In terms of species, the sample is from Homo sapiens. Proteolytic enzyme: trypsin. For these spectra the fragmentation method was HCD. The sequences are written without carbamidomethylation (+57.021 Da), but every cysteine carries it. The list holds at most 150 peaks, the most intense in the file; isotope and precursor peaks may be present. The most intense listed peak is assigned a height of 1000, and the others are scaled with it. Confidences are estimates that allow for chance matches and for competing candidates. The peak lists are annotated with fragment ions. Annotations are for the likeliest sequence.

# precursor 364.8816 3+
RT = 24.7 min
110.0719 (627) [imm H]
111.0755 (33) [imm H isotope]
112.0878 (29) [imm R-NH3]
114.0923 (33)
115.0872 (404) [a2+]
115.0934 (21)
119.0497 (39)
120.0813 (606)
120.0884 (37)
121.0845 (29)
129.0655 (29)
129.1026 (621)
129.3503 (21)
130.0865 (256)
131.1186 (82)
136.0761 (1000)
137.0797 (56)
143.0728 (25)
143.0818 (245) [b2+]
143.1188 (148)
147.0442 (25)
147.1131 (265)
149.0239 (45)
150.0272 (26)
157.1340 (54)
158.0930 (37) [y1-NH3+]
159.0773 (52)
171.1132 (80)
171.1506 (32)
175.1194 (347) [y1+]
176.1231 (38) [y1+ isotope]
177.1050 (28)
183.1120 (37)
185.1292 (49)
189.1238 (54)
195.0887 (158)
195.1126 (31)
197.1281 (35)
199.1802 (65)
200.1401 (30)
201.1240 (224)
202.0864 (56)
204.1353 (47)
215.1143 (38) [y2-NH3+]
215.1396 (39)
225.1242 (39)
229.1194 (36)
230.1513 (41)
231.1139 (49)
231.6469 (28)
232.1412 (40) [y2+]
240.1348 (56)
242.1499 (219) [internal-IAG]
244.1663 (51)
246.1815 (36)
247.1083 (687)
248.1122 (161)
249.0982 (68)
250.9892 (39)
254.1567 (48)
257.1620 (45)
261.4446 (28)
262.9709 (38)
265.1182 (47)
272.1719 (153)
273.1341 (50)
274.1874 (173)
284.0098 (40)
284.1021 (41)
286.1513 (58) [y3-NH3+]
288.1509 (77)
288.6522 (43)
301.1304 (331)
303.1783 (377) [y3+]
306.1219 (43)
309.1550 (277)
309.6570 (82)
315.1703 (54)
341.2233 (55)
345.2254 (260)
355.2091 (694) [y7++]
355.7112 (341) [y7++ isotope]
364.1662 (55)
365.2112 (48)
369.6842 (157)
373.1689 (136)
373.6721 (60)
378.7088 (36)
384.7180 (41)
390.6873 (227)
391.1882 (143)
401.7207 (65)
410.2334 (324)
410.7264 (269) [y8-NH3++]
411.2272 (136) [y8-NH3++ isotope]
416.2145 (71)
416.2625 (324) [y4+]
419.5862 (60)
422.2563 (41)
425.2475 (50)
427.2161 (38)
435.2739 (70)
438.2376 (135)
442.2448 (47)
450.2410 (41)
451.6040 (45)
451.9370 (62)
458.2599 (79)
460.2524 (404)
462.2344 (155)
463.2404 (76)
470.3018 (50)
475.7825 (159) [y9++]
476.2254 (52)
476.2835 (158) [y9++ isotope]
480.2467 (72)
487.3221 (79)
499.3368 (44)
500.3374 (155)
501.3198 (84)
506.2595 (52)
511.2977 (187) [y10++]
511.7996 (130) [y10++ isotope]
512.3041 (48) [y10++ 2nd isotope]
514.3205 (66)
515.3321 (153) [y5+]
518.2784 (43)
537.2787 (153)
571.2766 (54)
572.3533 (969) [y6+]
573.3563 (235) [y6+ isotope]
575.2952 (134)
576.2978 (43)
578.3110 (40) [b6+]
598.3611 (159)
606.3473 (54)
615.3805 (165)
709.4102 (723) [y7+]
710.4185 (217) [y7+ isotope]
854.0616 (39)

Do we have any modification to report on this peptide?
Nope.

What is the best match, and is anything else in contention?
AALQHGVIAGR
Probability correct: 99%

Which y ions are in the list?
y1, y2, y3, y4, y5, y6, y7, y9 and y10.

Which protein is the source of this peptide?
Proprotein convertase subtilisin/kexin type 7 (PCSK7, Q16549), residues 306 to 316.